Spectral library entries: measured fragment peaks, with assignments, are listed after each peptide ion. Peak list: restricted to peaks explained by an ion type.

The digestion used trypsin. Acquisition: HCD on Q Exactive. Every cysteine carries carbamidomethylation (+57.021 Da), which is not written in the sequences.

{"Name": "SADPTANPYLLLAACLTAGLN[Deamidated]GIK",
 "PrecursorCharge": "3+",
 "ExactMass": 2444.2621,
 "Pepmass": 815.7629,
 "mzs": [171.11, 185.13, 199.11, 201.12, 229.12, 230.11, 246.13, 261.12, 274.10, 274.12, 317.22, 374.21, 384.19, 432.24, 545.33, 602.35, 640.26, 657.28, 671.41, 673.39, 774.43, 887.52, 1030.49, 1047.55, 1118.59, 1143.57, 1189.62],
 "intensities": [11, 24, 8, 22, 10, 8, 8, 21, 41, 10, 56, 26, 38, 100, 9, 62, 8, 19, 9, 42, 59, 34, 32, 28, 28, 24, 34],
 "ann": ["GL internal", "LA internal", "PT internal", "LN[Deamidated]-CO internal", "LN[Deamidated] internal", "TAG internal", "CL-CO internal", "PY internal", "b_3", "CL internal", "y_3", "PYL internal", "PTAN internal", "y_4", "y_5", "y_6", "b_7-NH3", "b_7", "PYLLLA internal", "y_7", "y_8", "y_9", "b_10", "y_10", "y_11", "b_11", "y_12"]}
Certainty: high, 99%

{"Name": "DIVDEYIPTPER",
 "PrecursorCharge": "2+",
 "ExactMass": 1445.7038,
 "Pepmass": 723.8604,
 "mzs": [102.06, 136.08, 171.11, 175.12, 199.11, 201.12, 215.10, 227.10, 229.12, 245.08, 328.19, 344.14, 384.19, 401.21, 408.14, 443.21, 572.26, 581.30, 599.31, 712.40, 875.46, 1004.50, 1119.53, 1218.60],
 "intensities": [6, 36, 7, 29, 7, 100, 13, 8, 59, 14, 9, 15, 12, 12, 12, 7, 7, 10, 95, 20, 21, 10, 21, 6],
 "ann": ["E immonium", "Y immonium", "PT-CO internal", "y_1", "PT internal", "a_2", "VD internal", "PE internal", "b_2", "DE internal", "b_3", "VDE internal", "y_3-NH3", "y_3", "DEY internal", "b_4", "b_5", "y_5-H2O", "y_5", "y_6", "y_7", "y_8", "y_9", "y_10"]}
Certainty: high, 99%

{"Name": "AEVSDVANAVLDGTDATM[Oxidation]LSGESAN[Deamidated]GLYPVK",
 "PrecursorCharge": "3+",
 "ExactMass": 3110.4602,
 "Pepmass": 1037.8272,
 "mzs": [233.13, 246.18, 249.09, 256.09, 257.12, 261.12, 274.10, 285.16, 286.14, 300.16, 302.13, 343.23, 356.19, 373.17, 387.19, 484.20, 502.21, 506.30, 583.27, 601.28, 672.32, 676.40, 769.34, 786.36, 791.43, 840.37, 857.40, 862.47, 949.50, 956.47, 1078.55, 1135.56, 1222.59, 1335.68],
 "intensities": [6, 8, 6, 5, 6, 8, 6, 9, 8, 15, 14, 100, 6, 7, 7, 15, 22, 32, 8, 14, 9, 27, 6, 6, 28, 10, 23, 13, 20, 10, 6, 28, 34, 13],
 "ann": ["M[Oxidation]L-CO internal", "y_2", "TM[Oxidation] internal", "DGT-H2O internal", "ANA internal", "M[Oxidation]L internal", "DGT internal", "VAN internal", "DVA internal", "b_3", "VSD internal", "y_3", "VANA internal", "SDVA internal", "b_4", "b_5-H2O", "b_5", "y_4", "b_6-H2O", "b_6", "b_7", "y_6", "b_8-NH3", "b_8", "y_7", "b_9-NH3", "b_9", "y_8", "y_9", "b_10", "y_10", "y_11", "y_12", "y_13"]}
Certainty: high, 99%